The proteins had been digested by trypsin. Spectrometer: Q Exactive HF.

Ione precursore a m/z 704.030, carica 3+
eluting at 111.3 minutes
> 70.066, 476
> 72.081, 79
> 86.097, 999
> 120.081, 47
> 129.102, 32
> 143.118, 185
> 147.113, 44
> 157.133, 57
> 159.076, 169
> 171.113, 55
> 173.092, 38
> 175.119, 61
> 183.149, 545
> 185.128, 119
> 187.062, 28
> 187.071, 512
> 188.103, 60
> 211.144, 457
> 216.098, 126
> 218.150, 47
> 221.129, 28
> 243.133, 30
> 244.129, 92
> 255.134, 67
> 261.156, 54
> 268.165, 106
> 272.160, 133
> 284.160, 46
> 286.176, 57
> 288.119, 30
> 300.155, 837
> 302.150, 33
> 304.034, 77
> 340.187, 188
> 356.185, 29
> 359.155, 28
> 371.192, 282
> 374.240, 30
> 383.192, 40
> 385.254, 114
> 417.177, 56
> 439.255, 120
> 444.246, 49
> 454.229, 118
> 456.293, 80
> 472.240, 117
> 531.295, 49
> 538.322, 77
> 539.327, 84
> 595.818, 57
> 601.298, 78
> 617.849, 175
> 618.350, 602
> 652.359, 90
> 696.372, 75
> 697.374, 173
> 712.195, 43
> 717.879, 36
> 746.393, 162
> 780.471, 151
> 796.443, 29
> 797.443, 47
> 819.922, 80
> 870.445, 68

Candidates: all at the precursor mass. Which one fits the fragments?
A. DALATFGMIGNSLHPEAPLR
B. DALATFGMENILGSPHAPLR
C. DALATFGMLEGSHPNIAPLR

Candidate C, DALATFGMLEGSHPNIAPLR. For the b and y ions, the match counts are 13 for A, 12 for B and 15 for C.

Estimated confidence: very strong
Fragment assignments:
imm P 70.066
imm L/I 86.097
imm F 120.081
int. AL-CO 157.133
a2 159.076
int. AT 173.092
y1 175.119
int. PL-CO 183.149
int. AL 185.128
b2 187.071
int. PL 211.144
int. LE 243.133
int. LAT-H2O 268.165
a3 272.160
int. LAT 286.176
b3 300.155
b4 371.192
y3 385.254
a5 444.246
b5-H2O 454.229
y4 456.293
b5 472.240
y10^2+ 531.295
y11^2+ 595.818
b6-H2O 601.298
y12^2+ 652.359
y13^2+ 717.879
y14^2+ 746.393
y7 780.471
y15^2+ 819.922
y16^2+ 870.445